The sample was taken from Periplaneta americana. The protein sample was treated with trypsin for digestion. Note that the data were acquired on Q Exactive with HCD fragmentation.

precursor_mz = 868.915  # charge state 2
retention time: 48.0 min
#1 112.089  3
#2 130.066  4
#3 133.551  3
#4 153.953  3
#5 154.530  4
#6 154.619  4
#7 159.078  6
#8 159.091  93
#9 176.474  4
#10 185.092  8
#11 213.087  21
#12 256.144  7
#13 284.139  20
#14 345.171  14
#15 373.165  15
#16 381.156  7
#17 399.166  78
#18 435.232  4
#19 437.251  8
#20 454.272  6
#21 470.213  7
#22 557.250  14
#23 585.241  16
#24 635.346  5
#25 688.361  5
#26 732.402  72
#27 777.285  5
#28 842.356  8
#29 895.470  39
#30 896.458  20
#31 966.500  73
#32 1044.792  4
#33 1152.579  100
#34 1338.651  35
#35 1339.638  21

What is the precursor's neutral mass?
By the relation M = (m/z − 1.00728) × 2, M is 1735.815 Da.

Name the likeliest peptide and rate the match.
DPWWWAYPSLRPY
Estimated confidence: secure, 99%

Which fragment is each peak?
y9 1152.58, immonium W 159.09, b3 399.17, y8 966.50, y6 732.40, y7 895.47, y10 1338.65, b2 213.09, PW internal 284.14, b4 585.24, WW internal 373.17, a4 557.25, WW-CO internal 345.17, b6 842.36, a2 185.09, PW-CO internal 256.14, b3-H2O 381.16, PWW internal 470.21, PSLR internal 454.27, y5 635.35, y3 435.23

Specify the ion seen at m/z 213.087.
The m/z 213.087 peak is b2, meaning the first 2 residues (DP), charge 1+.

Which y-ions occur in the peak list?
y3, y5, y6, y7, y8, y9 and y10.